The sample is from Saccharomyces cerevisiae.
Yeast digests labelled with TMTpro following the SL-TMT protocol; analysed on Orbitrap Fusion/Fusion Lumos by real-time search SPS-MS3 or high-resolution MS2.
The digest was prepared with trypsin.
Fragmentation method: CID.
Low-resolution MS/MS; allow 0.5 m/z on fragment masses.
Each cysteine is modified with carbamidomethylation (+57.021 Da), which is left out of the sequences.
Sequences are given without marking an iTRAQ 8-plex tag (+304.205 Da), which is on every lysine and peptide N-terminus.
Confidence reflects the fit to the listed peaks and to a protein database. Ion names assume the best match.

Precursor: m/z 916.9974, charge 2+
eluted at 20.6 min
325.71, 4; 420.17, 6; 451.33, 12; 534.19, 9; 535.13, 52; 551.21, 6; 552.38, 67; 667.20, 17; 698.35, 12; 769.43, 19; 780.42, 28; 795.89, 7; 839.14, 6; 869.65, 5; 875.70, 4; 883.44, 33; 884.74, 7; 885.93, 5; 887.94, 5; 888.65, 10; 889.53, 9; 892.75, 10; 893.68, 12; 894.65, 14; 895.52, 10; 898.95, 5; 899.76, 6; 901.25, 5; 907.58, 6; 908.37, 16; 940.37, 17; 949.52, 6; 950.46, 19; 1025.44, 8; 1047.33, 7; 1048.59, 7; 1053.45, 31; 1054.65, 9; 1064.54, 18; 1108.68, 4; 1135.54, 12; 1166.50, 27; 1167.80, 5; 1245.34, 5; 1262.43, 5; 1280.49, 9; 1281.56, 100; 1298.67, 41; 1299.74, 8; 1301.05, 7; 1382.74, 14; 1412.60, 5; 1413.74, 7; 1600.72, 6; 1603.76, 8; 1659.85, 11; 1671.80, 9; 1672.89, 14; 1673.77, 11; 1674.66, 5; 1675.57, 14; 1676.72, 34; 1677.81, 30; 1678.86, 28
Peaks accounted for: {"y1": 451.33, "y2": 552.38, "y3": 667.20, "y4": 780.42, "y5": 893.68, "y6": 950.46, "y7": 1064.54, "y8": 1135.54, "y9": 1298.67, "y10": 1413.74, "b1": 420.17, "b2": 535.13, "b3": 698.35, "b4": 769.43, "b5": 883.44, "b6": 940.37, "b7": 1053.45, "b8": 1166.50, "b9": 1281.56, "b10": 1382.74, "y2-H2O": 534.19, "a7": 1025.44, "b7 isotope": 1054.65, "y9 isotope": 1299.74}
Leading candidate: DDYANGLLDTK
Chance of being right: 99%
PTMs: only the fixed ones; Monoisotopic mass: 1831.9777 Da; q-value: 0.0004; Protein: Reduced viability upon starvation protein 161 (RVS161, P25343); Organism: Saccharomyces cerevisiae; Neutral mass: 1831.980 Da; Stretches of unproven order: none